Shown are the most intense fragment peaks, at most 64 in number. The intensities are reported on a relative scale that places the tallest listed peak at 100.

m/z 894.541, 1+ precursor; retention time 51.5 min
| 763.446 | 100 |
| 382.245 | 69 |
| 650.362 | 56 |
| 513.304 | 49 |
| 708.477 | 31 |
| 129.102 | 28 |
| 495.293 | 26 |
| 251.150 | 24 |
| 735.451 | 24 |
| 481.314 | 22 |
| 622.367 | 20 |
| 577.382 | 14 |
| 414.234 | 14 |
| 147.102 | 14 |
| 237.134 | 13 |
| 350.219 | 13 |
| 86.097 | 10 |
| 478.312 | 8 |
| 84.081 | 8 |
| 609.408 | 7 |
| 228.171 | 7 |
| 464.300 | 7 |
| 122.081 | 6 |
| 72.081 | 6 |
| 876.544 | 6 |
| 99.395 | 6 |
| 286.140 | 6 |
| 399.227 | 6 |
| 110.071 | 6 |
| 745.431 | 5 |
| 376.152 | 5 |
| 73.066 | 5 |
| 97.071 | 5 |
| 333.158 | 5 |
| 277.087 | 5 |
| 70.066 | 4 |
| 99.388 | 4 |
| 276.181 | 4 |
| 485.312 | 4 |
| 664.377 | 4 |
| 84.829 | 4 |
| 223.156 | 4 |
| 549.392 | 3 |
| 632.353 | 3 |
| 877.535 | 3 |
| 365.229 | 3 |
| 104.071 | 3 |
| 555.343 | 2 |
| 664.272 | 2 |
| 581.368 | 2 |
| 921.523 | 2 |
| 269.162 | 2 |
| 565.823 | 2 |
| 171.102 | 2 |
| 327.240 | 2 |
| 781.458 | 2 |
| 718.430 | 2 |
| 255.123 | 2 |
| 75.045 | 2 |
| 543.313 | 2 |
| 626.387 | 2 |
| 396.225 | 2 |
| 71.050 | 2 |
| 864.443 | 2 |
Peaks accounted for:
Imm-V: 72.081
Imm-K-NH3: 84.081
Imm-L/I: 86.097
Imm-H: 110.071
internal-HI-CO: 223.156
internal-VK: 228.171
internal-VH: 237.134
internal-HI: 251.150
b3+: 286.140
internal-VKV: 327.240
internal-VHI: 350.219
internal-KVH: 365.229
y3+: 382.245
b4-H2O+: 396.225
b4+: 414.234
internal-VKVH: 464.300
internal-KVHI: 478.312
y4+: 481.314
b5-H2O+: 495.293
b5+: 513.304
y5+: 609.408
a6+: 622.367
b6-H2O+: 632.353
b6+: 650.362
y6+: 708.477
a7+: 735.451
b7-H2O+: 745.431
b7+: 763.446
Match: ADVKVHIL
Confidence: 0.99
Other candidates: none
Modifications: none; Elemental formula: C41H71N11O11; Theoretical neutral mass: 893.5335 Da; Explained intensity: 77%; Cleavages seen: 6 of 7; From protein: RNA-binding protein PNO1 (PNO1, Q9NRX1); Position in protein: 205-212; Organism: Homo sapiens; Measured neutral mass: 893.534 Da; Residues whose order the peaks leave open: A1-D2

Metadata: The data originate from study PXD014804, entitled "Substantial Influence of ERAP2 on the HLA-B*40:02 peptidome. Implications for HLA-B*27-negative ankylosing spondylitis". Sample origin: Homo sapiens. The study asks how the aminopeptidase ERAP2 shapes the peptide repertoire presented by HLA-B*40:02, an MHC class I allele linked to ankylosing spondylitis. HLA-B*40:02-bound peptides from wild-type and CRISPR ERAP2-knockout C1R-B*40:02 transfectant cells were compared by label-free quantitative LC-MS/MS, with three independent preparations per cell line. Recorded for this sample: strain: HMy2.C1R transfected with HLA-B*40:02; material: B lymphoblastoid cells; extract: HLA class I-bound peptides (W6/32 immunoaffinity, acid elution). The samples were not digested with a protease. Mass spectrometer: Q Exactive. Fragmentation method: HCD.